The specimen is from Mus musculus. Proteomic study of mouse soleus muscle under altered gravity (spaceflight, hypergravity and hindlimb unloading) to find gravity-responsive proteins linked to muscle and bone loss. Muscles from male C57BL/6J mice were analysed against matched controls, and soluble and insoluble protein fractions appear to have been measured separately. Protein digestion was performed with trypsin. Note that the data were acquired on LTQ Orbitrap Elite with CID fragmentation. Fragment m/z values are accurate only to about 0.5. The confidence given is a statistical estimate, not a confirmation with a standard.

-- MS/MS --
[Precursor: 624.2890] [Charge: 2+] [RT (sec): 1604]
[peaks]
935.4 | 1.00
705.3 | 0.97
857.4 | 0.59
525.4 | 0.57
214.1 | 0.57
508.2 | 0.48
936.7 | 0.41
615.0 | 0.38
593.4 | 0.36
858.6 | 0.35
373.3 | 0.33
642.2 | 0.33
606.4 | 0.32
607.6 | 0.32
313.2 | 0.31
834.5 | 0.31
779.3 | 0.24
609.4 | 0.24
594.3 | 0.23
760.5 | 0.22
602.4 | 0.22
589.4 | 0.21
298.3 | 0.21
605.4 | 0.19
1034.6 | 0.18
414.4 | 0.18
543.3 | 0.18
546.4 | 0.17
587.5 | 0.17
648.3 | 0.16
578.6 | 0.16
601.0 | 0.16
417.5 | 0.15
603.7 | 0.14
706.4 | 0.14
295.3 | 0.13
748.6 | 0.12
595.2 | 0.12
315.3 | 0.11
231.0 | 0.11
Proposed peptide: (cam)-VGVTEGC(cam)DPTR (0.85)
Monoisotopic mass: 1246.5612 Da
Precursor mass error: +1.8 ppm
From protein: Filamin-C (Flnc, Q8VHX6)
Taxon: Mus musculus
Neutral mass: 1246.563 Da
Fragment annotation: 214.1 is b2 | 295.3 is b3-H2O | 313.2 is b3 | 373.3 is y3 | 414.4 is b4 | 525.4 is b5-H2O | 543.3 is b5 | 546.4 is y10++ | 615.0 is parent-H2O++ | 648.3 is y5 | 705.3 is y6 | 706.4 is y6 iso1 | 760.5 is b7 | 834.5 is y7 | 857.4 is b8-H2O | 935.4 is y8 | 1034.6 is y9